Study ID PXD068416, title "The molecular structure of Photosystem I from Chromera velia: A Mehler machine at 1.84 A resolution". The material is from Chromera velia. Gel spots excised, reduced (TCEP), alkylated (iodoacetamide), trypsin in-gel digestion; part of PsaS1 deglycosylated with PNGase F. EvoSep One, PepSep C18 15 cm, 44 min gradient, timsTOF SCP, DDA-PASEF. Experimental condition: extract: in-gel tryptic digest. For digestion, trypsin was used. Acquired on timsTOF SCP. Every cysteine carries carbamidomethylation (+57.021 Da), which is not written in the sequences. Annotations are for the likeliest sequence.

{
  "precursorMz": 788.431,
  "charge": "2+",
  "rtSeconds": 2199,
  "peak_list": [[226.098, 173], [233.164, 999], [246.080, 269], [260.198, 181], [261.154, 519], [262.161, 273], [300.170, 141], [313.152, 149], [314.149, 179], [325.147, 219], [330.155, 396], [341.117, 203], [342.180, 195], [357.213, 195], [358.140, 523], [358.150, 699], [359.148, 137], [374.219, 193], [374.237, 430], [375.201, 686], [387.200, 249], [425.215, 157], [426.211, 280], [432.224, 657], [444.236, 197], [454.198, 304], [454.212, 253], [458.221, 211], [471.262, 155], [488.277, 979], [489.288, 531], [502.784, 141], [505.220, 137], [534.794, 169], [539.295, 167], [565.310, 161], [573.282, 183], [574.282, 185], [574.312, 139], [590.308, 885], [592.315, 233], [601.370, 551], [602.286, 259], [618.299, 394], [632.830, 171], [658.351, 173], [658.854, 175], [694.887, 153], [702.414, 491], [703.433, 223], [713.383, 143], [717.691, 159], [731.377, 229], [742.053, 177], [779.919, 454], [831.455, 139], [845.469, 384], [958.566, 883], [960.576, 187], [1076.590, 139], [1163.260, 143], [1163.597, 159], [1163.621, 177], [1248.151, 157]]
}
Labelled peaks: y2 260.20, y3 374.24, y4 488.28, y5 601.37, y6 702.41, y7 845.47, y8 958.57, y11^2+ 658.35, b3 375.20, b4 432.22, b5 618.30, b6 731.38, y3-NH3 357.21, y4-NH3 471.26, b6-H2O 713.38, a2 233.16, a5 590.31, p-NH3^2+ 779.92, int. WL 300.17, int. NGW 358.15, y11^2+ M+1 658.85
Putative peptide: FLNGWLE[Methyl]TINNLK
Match confidence: good, 90%
Modified residues: methylation on E7
Elemental formula: C74H114N18O20
Matched intensity: 51%
Measured neutral mass: 1574.847 Da